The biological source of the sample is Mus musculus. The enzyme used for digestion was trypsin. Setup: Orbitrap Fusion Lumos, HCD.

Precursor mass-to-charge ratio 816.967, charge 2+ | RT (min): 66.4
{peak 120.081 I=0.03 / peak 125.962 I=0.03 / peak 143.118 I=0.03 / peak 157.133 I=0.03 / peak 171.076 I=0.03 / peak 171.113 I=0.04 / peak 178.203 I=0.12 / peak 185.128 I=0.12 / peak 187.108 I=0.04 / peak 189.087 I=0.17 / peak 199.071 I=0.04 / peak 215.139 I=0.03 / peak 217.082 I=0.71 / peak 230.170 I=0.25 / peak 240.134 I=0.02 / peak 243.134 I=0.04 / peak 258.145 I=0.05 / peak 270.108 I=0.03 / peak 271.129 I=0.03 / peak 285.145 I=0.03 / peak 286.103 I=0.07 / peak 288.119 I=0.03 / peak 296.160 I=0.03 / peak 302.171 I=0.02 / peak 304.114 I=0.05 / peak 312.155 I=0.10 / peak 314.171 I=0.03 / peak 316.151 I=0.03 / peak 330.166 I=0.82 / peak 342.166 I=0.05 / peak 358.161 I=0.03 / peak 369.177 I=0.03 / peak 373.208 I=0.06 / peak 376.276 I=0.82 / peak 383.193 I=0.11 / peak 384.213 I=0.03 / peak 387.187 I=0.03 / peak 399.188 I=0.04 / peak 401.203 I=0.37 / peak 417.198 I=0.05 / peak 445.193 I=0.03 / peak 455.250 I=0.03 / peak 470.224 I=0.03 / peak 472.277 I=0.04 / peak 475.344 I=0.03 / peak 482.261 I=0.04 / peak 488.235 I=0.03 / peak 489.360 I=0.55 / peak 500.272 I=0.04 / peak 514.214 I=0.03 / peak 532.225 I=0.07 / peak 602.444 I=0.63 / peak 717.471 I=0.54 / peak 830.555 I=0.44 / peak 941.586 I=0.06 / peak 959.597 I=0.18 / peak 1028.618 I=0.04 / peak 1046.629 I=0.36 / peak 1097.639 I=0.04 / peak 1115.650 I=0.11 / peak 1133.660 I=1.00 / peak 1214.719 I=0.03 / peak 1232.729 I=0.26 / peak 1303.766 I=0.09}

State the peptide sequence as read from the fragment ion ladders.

The precursor m/z of 816.967 at charge 2+ translates to a neutral mass of 1631.919 Da.

y ladder as read from the C-terminus, with water plus a proton (19.018) as the base:
y1 376.276: +357.258 = K(+229.16)
y2 489.360: +113.084 = L/I
y3 602.444: +113.084 = L/I
y4 717.471: +115.027 = D
y5 830.555: +113.084 = L/I
y6 959.597: +129.042 = E
y7 1046.629: +87.032 = S
y8 1133.660: +87.031 = S
y9 1232.729: +99.069 = V
y10 1303.766: +71.037 = A
Final y -> MH+: 329.16 = an unassigned stretch

b ladder (N-terminus first), start = proton (1.007):
b2 217.082: +216.075 = maybe D + T, or E + S; order not shown
b3 330.166: +113.084 = L/I
b4 401.203: +71.037 = A
b5 500.272: +99.069 = V

So far the sequence reads (216.075 Da)LAVSSELDLLK[TMT6plex], with masses in place of the unread parts. L stands for leucine or isoleucine, which have the same mass.

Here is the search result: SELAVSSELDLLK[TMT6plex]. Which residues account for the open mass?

Gap 216.075 -> SE (216.075)
Its calculated mass is 1631.918 Da, and the precursor gives 1631.919.

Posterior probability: 99%
What each peak is: 1133.660 -> y8+; 330.166 -> b3+; 376.276 -> y1+; 217.082 -> b2+; 602.444 -> y3+; 489.360 -> y2+; 717.471 -> y4+; 830.555 -> y5+; 401.203 -> b4+; 1046.629 -> y7+; 1232.729 -> y9+; 230.170 -> intact tag; 959.597 -> y6+; 189.087 -> a2+; 185.128 -> int LA; 383.193 -> b4-H2O+; 1115.650 -> y8-H2O+; 312.155 -> b3-H2O+; 1303.766 -> y10+; 286.103 -> int SSE-H2O; 941.586 -> y6-H2O+; 373.208 -> a4+; 304.114 -> int SSE; 417.198 -> int SSEL; 258.145 -> int AVS; 482.261 -> b5-H2O+; 171.113 -> int AV; 500.272 -> b5+; 472.277 -> a5+; 1028.618 -> y7-H2O+; 199.071 -> b2-H2O+; 243.134 -> int EL; 187.108 -> int VS; 143.118 -> int AV-CO; 157.133 -> int LA-CO; 314.171 -> int ELA; 445.193 -> int SELD; 296.160 -> int ELA-H2O; 1214.719 -> y9-H2O+; 358.161 -> int ELD; 215.139 -> int EL-CO; 302.171 -> a3+; 240.134 -> int AVS-H2O